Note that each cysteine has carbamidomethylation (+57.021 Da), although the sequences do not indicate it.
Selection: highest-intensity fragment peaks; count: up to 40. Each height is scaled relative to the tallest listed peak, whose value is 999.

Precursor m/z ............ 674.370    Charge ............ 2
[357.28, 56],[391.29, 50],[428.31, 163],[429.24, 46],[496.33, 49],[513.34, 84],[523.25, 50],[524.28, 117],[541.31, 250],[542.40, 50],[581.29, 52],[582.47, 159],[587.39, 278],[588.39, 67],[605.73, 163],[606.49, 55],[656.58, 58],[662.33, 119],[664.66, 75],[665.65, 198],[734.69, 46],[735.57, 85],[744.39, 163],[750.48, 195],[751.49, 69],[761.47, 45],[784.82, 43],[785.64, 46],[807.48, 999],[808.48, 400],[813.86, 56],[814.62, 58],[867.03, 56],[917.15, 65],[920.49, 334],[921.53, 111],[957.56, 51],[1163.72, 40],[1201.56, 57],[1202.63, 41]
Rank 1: LANEIGYPVMIK, very high
Mods: none | Monoisotopic mass: 1346.7268 Da | Bonds covered: 7 of 11 | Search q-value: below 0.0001 | Neutral mass: 1346.725 Da
Peak identities:
[357.28, 56] = ?,[391.29, 50] = y3,[428.31, 163] = b4,[429.24, 46] = b4 M+1,[496.33, 49] = ?,[513.34, 84] = a5,[523.25, 50] = b5-H2O,[524.28, 117] = b5-NH3,[541.31, 250] = b5,[542.40, 50] = b5 M+1,[581.29, 52] = b6-NH3,[582.47, 159] = y10^2,[587.39, 278] = y5,[588.39, 67] = y5 M+1,[605.73, 163] = ?,[606.49, 55] = ?,[656.58, 58] = ?,[662.33, 119] = ?,[664.66, 75] = ?,[665.65, 198] = prec-H2O^2,[734.69, 46] = ?,[735.57, 85] = ?,[744.39, 163] = b7-NH3,[750.48, 195] = y6,[751.49, 69] = y6 M+1,[761.47, 45] = b7,[784.82, 43] = ?,[785.64, 46] = ?,[807.48, 999] = y7,[808.48, 400] = y7 M+1,[813.86, 56] = ?,[814.62, 58] = ?,[867.03, 56] = ?,[917.15, 65] = ?,[920.49, 334] = y8,[921.53, 111] = y8 M+1,[957.56, 51] = b9,[1163.72, 40] = y10,[1201.56, 57] = b11,[1202.63, 41] = b11 M+1

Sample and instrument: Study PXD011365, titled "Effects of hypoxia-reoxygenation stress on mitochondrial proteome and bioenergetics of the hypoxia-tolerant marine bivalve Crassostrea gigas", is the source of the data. Sample source (organism): Magallana gigas. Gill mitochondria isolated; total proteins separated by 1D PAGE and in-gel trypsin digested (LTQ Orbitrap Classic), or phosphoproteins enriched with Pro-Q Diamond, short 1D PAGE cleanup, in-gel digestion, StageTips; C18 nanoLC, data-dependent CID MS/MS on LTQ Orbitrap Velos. Digested with trypsin. Precursor fragmentation: CID. The fragment scans are low resolution (about ±0.5 m/z).